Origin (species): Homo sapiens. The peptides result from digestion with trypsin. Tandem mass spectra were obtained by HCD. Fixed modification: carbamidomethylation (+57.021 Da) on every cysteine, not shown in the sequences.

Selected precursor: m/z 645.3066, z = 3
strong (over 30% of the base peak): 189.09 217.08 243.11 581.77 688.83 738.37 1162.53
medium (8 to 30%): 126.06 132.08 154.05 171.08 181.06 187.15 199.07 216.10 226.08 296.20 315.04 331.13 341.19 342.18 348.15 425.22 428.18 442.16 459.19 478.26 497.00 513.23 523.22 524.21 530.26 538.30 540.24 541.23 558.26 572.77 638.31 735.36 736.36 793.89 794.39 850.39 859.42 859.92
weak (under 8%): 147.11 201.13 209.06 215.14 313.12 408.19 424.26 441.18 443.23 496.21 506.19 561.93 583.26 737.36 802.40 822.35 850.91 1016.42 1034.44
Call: SQ(+0.98)NQVTIPSQDQEHGHK
Estimated confidence: 60%
Other possibilities: SQN(+0.98)QVTIPSQDQEHGHK (prob. 40%)
The fragments leave the site open.
Protein: Semenogelin-2 (SEMG2, Q02383)
Measured neutral mass: 1932.898 Da
Fragment matches for the leading candidate:
m/z 147.11: y1+
m/z 187.15: internal-TI-CO
m/z 189.09: a2+
m/z 199.07: b2-H2O+
m/z 201.13: internal-VT
m/z 215.14: internal-TI
m/z 216.10: internal-SQ
m/z 217.08: b2+
m/z 243.11: internal-NQ
m/z 313.12: b3-H2O+
m/z 331.13: b3+
m/z 341.19: y3+
m/z 342.18: internal-NQV
m/z 428.18: internal-PSQD
m/z 441.18: b4-H2O+
m/z 442.16: b4-NH3+
m/z 443.23: internal-NQVT
m/z 459.19: b4+
m/z 478.26: y4+
m/z 530.26: a5+
m/z 540.24: b5-H2O+
m/z 541.23: b5-NH3+
m/z 558.26: b5+
m/z 572.77: y10-H2O++
m/z 581.77: y10++
m/z 638.31: y11++
m/z 688.83: y12++
m/z 735.36: y6+
m/z 738.37: y13++
m/z 793.89: y14-NH3++
m/z 794.39: y14-NH3++ iso1
m/z 802.40: y14++
m/z 850.39: y7+
m/z 850.91: y15-NH3++
m/z 859.42: y15++
m/z 1162.53: y10+